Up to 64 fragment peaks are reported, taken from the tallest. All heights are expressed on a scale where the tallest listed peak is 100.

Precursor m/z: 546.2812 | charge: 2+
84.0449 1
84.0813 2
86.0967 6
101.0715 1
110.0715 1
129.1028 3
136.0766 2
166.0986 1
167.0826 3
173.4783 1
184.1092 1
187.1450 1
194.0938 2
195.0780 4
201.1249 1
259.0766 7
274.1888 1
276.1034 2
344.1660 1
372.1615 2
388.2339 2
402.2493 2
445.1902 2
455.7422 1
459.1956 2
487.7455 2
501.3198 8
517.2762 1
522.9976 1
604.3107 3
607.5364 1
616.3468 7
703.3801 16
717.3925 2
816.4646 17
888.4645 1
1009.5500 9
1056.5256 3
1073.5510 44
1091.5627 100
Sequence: QM[+15.9949]LSDLNRV - 99%
Molecular formula: C44H78N14O16S
Calculated monoisotopic mass: 1090.5441 Da
Cleavages seen: 7 of 8
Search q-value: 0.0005
Neutral mass: 1090.548 Da
Peaks accounted for: 274.1888 (y2); 388.2339 (y3); 501.3198 (y4); 616.3468 (y5); 703.3801 (y6); 816.4646 (y7); 276.1034 (b2); 487.7455 (b8++); 259.0766 (b2-NH3); 372.1615 (b3-NH3); 459.1956 (b4-NH3); 101.0715 (a1); 1091.5627 (parent); 84.0449 (imm(Q-NH3)); 86.0967 (imm(L/I))

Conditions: Source organism: Homo sapiens. Recorded for this sample: run type: fraction series; strain: SK-N-MC expressing HLA-A*02:01; material: cells; health: Ewing sarcoma; treatment: untreated; extract: HLA class I peptides (bb7.2 immunoprecipitation); fraction: 9. Keep in mind that nobody digested this sample with a protease before measuring it. Measurements were performed with Orbitrap Fusion as the instrument.